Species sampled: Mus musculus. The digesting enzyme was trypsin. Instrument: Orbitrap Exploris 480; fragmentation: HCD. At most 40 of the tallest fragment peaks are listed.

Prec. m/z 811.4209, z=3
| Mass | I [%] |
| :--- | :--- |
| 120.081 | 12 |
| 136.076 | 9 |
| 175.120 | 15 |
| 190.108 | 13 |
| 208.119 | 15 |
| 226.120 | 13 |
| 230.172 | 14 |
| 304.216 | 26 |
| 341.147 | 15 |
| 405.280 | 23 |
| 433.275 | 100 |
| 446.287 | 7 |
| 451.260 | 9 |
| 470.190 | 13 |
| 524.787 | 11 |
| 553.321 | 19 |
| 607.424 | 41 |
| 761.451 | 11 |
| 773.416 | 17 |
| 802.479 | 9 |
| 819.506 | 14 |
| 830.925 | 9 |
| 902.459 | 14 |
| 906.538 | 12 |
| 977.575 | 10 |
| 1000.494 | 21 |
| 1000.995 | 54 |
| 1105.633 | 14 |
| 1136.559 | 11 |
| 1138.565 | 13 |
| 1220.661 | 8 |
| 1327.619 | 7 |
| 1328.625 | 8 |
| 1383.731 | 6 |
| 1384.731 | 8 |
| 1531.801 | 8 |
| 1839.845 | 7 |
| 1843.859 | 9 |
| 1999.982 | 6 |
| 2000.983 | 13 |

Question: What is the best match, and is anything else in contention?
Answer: (tmtpro)-QPQDEFYDQASPDK(tmtpro)R
Confidence: confident, 99%

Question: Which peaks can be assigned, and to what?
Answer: 120.081 imm(F), 136.076 imm(Y), 175.120 y1, 226.120 int PQ, 304.216 y2++, 341.147 int PQD, 405.280 a1, 433.275 b1, 470.190 int PQDE, 553.321 y7++, 607.424 y2, 773.416 b4, 802.479 y4-NH3, 819.506 y4, 902.459 b5, 906.538 y5, 977.575 y6, 1000.494 y14++, 1105.633 y7, 1220.661 y8, 1327.619 b8, 1328.625 b8 iso1, 1383.731 y9, 1384.731 y9 iso1, 1999.982 y14, 2000.983 y14 iso1